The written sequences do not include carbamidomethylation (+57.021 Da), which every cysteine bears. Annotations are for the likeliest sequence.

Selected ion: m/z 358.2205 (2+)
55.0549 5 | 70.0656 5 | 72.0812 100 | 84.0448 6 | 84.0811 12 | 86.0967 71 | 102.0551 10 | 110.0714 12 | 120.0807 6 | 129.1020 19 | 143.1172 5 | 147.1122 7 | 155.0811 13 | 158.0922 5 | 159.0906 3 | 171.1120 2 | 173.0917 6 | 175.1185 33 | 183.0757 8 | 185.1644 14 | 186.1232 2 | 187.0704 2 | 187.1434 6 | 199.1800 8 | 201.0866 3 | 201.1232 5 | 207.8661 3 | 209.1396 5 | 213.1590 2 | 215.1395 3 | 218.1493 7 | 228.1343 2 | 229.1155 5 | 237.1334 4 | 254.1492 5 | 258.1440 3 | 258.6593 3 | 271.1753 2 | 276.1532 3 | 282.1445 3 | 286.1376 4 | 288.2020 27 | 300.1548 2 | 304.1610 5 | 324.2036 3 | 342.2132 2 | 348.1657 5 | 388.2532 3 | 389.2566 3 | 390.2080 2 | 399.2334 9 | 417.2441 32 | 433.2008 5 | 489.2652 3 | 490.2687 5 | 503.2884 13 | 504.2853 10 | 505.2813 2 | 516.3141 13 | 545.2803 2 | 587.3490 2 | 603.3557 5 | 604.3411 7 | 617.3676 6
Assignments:
y1	147.1122
y2	218.1493
y4	388.2532
b2	213.1590
y1-H2O	129.1020
y2-NH3	201.1232
a2	185.1644
internal-DAV	286.1376
internal-LDA	300.1548
immonium V	72.0812
immonium K-NH3	84.0811
immonium L/I	86.0967
Candidate: VLDAVAK
Probability: 80%
Other candidates: IVGEVAK (confidence 10%)
Another sequence also explains some of the peaks.

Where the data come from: Species of origin: Amycolatopsis mediterranei S699. Conditions of this sample: material: cells. Protease for the digest: trypsin. Instrument for these spectra: Q Exactive.